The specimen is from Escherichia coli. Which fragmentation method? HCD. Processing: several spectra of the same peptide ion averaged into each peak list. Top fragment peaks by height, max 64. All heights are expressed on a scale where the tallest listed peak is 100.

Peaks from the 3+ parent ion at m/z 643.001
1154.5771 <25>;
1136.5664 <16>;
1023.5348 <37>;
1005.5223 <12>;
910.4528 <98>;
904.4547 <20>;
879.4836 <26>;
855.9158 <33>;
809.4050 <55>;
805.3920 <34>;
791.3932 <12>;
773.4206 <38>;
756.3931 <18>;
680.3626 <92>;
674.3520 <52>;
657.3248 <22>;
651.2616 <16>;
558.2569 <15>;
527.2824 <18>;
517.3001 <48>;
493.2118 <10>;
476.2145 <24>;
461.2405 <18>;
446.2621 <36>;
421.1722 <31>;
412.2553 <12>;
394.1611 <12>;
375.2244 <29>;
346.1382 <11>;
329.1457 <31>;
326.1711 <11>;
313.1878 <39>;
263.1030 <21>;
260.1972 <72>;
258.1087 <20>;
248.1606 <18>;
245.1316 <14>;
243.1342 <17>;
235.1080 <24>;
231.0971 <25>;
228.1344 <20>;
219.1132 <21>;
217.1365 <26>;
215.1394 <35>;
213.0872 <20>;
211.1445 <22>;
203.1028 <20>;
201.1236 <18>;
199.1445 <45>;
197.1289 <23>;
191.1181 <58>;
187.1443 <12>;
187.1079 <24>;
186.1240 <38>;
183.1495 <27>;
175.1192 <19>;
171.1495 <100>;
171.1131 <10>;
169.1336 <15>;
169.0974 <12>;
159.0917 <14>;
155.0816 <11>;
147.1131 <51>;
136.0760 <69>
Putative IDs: {"VVNVDFVMLTEYAADIK": "99%"}
Explained intensity: 74%
Bonds covered: 15 of 16
Source protein: 2,3-bisphosphoglycerate-independent phosphoglycerate mutase (gpmI, P37689)
Position in protein: 287-303
Order not shown by the fragments: none
Fragment matches:
  147.1131 y1 +K
  260.1972 y2 +I
  375.2244 y3 +D
  446.2621 y4 +A
  517.3001 y5 +A
  680.3626 y6 +Y
  809.4050 y7 +E
  910.4528 y8 +T
  1023.5348 y9 +L
  1154.5771 y10 +M
  199.1445 b2 +VV
  313.1878 b3 +N
  412.2553 b4 +V
  527.2824 b5 +D
  674.3520 b6 +F
  773.4206 b7 +V
  904.4547 b8 +M
  791.3932 y7-H2O
  1005.5223 y9-H2O
  1136.5664 y10-H2O
  657.3248 b6-NH3
  756.3931 b7-NH3
  171.1495 a2
  187.1443 internal-LT-CO
  197.1289 internal-LT-H2O
  203.1028 internal-TE-CO
  213.0872 internal-TE-H2O
  215.1394 internal-LT
  217.1365 internal-ML-CO
  231.0971 internal-TE
  235.1080 internal-YA
  245.1316 internal-ML
  258.1087 internal-AAD
  263.1030 internal-DF
  329.1457 internal-NVD
  394.1611 internal-TEY
  421.1722 internal-YAAD
  461.2405 internal-VDFV
  476.2145 internal-NVDF
  493.2118 internal-DFVM
  136.0760 immonium Y